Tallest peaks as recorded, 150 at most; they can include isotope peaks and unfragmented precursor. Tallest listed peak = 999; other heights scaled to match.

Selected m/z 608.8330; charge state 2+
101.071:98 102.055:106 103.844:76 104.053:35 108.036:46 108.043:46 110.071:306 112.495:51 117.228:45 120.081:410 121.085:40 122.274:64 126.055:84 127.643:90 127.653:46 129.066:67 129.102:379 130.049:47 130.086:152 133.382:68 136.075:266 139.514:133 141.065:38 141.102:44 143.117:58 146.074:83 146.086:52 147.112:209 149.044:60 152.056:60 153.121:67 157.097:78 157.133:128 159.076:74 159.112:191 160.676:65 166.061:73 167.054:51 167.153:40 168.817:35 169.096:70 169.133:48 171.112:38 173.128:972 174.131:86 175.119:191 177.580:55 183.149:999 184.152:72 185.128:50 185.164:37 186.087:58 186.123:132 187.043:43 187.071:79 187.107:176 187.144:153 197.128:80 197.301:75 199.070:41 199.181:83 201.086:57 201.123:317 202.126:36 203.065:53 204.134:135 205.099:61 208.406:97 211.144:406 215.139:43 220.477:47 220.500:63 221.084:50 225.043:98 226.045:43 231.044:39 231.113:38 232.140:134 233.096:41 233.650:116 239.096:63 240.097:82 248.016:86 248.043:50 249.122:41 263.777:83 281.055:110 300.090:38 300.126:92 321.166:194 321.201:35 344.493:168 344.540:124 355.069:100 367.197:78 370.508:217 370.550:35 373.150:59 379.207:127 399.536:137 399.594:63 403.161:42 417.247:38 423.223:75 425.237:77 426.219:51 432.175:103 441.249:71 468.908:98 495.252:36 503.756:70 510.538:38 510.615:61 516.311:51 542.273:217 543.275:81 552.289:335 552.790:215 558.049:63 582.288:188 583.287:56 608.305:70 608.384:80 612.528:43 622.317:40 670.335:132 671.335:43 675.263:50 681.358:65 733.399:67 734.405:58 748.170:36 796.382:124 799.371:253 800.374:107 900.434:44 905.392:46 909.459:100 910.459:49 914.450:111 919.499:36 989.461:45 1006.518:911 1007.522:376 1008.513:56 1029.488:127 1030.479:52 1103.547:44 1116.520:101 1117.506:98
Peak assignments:
- Q immonium, 101.071
- y1-H2O, 129.102
- y1-NH3, 130.086
- Y immonium, 136.075
- y1, 147.112
- a2, 183.149
- a2 isotope, 184.152
- y2-H2O, 186.123
- y2-NH3, 187.107
- y2, 204.134
- b2, 211.144
- y3, 367.197
- int(PPID), 423.223
- int(PIDV), 425.237
- y4, 495.252
- y10^2, 552.289
- y10^2 isotope, 552.790
- y5, 582.288
- y5 isotope, 583.287
- y6, 681.358
- y7, 796.382
- y8, 909.459
- y8 isotope, 910.459
- y9, 1006.518
- y9 isotope, 1007.522
Best candidate: LPPIDVSQYGK
Confidence: confident, 99%
Modified residues: none
Formula: C56H89N13O17
Monoisotopic mass: 1215.6499 Da
Backbone bonds with an ion: 10 of 10
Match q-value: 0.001
Protein match: 1-acyl-sn-glycerol-3-phosphate acyltransferase (plsC, P26647)
Precursor neutral mass: 1215.651 Da
Stretches of unproven order: none

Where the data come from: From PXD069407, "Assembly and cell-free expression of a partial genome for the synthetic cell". Recorded for this sample: material: cell-free expression reaction (PURE system); time: 16 h at 37 °C; extract: tryptic digest. The protein sample was treated with trypsin for digestion. The instrument used was Q Exactive.